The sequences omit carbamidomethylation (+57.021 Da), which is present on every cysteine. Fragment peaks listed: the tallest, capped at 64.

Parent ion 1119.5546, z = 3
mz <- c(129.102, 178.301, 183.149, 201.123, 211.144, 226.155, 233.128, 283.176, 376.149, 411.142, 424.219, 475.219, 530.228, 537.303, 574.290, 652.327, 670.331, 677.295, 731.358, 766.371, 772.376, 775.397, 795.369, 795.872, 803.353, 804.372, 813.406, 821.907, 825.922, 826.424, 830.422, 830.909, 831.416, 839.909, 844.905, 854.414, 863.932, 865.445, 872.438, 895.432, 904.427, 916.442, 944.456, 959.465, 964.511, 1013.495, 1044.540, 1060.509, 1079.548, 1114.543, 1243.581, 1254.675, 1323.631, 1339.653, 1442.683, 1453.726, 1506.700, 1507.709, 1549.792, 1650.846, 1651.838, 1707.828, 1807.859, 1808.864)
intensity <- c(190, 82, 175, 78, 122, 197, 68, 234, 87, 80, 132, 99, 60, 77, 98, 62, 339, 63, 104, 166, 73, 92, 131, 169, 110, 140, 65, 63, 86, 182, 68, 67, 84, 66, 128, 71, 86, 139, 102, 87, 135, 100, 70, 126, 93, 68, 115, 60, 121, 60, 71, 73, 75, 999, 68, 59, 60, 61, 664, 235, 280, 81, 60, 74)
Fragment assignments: 424.219 = y4; 537.303 = y5; 652.327 = y6; 766.371 = y7; 865.445 = y8; 964.511 = y9; 1079.548 = y10; 1339.653 = y12; 670.331 = y12²⁺; 1549.792 = y14; 775.397 = y14²⁺; 1650.846 = y15; 825.922 = y15²⁺; 283.176 = b3; 731.358 = b7; 830.422 = b8; 959.465 = b9; 1506.700 = b14; 804.372 = b15²⁺; 1807.859 = b17; 904.427 = b17²⁺; 813.406 = b8-NH3; 1442.683 = b14-CH4SO; 795.369 = b15-H2O²⁺; 795.872 = b15-NH3²⁺; 844.905 = b16-H2O²⁺; 895.432 = b17-H2O²⁺; 944.456 = b18-NH3²⁺; 183.149 = PI-CO internal; 201.123 = TV internal; 211.144 = PI internal; 226.155 = PK internal; 376.149 = M(+15.99)VE internal; 475.219 = PYDV internal; 574.290 = PYDVV internal; 677.295 = PGFM(+15.99)VE internal; 1507.709 = b14+i; 1651.838 = y15+i; 1808.864 = b17+i
Suggested sequence: GPKPGFM(+15.99)VEGM(+15.99)TLETVTPIPYDVVNDLKGGY
How sure: 0.99
Matched intensity: 74%
Bond coverage: 16 of 30
Neutral mass: 3355.642 Da
Residues the ladder does not order: G1-K3, P4-M7, G10-E14, P18-I19, P20-Y21, K28-Y31

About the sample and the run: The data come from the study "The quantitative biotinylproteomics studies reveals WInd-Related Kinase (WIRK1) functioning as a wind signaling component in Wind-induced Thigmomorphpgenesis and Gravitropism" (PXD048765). Species: Arabidopsis thaliana. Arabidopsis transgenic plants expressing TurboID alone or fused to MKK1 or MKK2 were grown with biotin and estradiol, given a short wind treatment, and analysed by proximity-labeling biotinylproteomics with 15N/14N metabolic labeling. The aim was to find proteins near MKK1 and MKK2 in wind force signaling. Conditions of this sample: material: aerial parts; treatment: wind 4 m/s for 5 min; genotype: MKK1-TurboID transgenic. Note that the instrument was Orbitrap Fusion Lumos.